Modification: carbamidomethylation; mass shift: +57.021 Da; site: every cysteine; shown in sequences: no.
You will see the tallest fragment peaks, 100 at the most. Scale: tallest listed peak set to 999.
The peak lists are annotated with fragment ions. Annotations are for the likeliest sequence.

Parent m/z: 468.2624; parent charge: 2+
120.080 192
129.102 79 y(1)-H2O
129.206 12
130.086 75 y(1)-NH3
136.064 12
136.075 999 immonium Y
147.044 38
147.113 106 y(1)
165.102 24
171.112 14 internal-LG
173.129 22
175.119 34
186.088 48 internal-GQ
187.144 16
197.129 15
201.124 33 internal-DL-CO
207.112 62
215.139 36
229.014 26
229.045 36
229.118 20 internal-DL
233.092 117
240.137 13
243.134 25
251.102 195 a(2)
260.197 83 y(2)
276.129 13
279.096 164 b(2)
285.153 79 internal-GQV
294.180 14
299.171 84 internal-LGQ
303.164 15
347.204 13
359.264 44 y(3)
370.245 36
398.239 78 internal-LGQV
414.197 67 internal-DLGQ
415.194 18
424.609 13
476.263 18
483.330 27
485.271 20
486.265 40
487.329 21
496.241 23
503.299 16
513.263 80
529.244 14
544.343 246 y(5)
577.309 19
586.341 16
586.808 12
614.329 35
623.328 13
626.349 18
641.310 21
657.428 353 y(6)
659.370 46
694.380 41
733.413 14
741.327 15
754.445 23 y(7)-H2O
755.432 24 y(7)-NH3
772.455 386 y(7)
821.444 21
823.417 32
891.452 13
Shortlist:
- YDLGQVIK - near certain
Theoretical neutral mass: 934.5124 Da
Share of listed intensity explained: 70%
Bonds covered: 6 of 7
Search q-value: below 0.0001
From protein: CaM kinase-like vesicle-associated protein (CAMKV, Q8NCB2)
Location: 24-31
Protein's organism: Homo sapiens
Observed mass: 934.510 Da

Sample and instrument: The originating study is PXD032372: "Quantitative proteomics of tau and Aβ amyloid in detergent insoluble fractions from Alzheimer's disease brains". Species sampled: Homo sapiens. Experimental condition: material: frontal cortex; clinical group: Alzheimer's disease. Digest: trypsin. Acquired on Orbitrap Eclipse with HCD.